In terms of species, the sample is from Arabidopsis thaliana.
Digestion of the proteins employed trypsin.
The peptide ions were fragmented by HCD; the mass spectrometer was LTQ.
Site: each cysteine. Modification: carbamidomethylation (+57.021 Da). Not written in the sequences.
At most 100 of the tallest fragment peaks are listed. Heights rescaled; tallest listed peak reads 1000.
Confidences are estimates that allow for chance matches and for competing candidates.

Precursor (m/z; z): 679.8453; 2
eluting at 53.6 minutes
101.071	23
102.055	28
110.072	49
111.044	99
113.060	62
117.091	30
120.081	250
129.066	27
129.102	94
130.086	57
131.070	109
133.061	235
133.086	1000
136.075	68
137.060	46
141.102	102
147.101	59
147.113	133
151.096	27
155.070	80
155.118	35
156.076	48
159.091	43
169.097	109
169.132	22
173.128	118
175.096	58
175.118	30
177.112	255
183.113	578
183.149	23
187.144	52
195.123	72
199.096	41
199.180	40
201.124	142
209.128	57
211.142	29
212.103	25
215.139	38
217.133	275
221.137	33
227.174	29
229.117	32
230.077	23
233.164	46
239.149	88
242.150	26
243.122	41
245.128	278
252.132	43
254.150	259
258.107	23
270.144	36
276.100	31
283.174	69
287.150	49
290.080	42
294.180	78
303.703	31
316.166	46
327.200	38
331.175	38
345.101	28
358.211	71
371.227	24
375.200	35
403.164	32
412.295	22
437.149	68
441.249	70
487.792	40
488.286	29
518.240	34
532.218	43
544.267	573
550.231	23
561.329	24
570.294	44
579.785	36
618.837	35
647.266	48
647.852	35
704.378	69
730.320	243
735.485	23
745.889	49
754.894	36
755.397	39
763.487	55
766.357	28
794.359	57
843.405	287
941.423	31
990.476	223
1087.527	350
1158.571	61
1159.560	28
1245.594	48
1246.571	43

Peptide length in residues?
Residue count: 11.

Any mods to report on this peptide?
The answer is no.

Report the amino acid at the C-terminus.
It is lysine (K).

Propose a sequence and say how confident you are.
- LSAPFICEFFK: 99%

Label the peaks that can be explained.
147.113 = y1, 294.180 = y2, 441.249 = y3, 570.294 = y4, 730.320 = y5, 843.405 = y6, 990.476 = y7, 1087.527 = y8, 544.267 = y8^2, 1158.571 = y9, 579.785 = y9^2, 1245.594 = y10, 201.124 = b2, 129.102 = y1-H2O, 130.086 = y1-NH3, 183.113 = b2-H2O, 254.150 = b3-H2O, 173.128 = a2, 316.166 = internal-APF, 358.211 = internal-PFI, 403.164 = internal-ICE, 437.149 = internal-CEF, 518.240 = internal-PFIC, 550.231 = internal-FICE, 102.055 = immonium E, 120.081 = immonium F

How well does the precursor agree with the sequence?
The error is +1.5 ppm relative to the theoretical m/z of 679.8443.